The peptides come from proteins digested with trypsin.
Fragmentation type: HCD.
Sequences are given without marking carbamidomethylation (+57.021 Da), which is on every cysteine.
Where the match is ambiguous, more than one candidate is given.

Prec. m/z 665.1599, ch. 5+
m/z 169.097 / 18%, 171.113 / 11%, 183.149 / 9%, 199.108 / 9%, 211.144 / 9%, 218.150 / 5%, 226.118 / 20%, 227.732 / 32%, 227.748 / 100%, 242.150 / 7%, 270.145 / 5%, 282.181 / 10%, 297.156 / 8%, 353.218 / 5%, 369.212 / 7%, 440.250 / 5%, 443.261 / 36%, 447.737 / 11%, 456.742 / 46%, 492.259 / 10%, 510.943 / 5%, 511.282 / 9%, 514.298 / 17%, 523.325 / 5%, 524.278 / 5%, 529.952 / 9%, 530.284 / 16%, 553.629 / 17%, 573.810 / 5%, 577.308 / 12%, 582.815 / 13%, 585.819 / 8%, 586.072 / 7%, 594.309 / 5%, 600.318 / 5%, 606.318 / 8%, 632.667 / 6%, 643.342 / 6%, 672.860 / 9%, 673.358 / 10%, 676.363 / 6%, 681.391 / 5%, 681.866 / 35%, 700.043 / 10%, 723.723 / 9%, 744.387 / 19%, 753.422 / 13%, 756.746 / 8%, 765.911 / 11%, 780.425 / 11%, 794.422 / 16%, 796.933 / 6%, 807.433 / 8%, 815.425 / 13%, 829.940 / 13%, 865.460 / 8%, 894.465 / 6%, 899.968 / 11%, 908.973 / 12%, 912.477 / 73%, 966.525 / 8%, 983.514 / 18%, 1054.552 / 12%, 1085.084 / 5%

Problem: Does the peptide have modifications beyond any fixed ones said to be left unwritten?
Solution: No modification to report.

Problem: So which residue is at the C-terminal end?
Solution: The residue is lysine (K).

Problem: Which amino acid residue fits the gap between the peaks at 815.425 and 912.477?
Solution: A residue mass of 97.053, that of proline (P), matches the observed gap of 97.052.

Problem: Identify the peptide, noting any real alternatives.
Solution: VPATSKPSPTPTPTPAGAASPLAAVAAPATEAPQAK
Confidence: high, 99%

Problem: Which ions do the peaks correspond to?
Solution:
  912.477 y9+
  456.742 y9++
  443.261 y4+
  681.866 b14++
  226.118 internal-PQ
  744.387 y7+
  983.514 y10+
  169.097 internal-PA
  514.298 y5+
  794.422 b17++
  829.940 b18++
  582.815 b12++
  753.422 y16++
  815.425 y8+
  577.308 y12++
  1054.552 y11+
  908.973 b20++
  899.968 b20-H2O++
  447.737 y9-H2O++
  171.113 internal-AV
  765.911 b16++
  492.259 y10++
  282.181 internal-PLA
  673.358 b14-NH3++
  183.149 internal-PL-CO
  211.144 internal-PL
  672.860 b14-H2O++
  199.108 internal-PT
  297.156 internal-APQ
  966.525 b10+
  865.460 b19++
  369.212 b4+
  242.150 internal-AAV
  894.465 y9-H2O+
  643.342 y6+
  796.933 y17++
  353.218 internal-PLAA
  218.150 y2+
  270.145 internal-PAT
  1085.084 b24++
  681.391 b7+
  573.810 b12-H2O++
  523.325 internal-PLAAVA

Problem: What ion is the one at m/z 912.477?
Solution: m/z 912.477 is identified as y9+, representing the last 9 residues (PATEAPQAK), charge 1+.

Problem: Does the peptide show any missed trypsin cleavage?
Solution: No site was missed.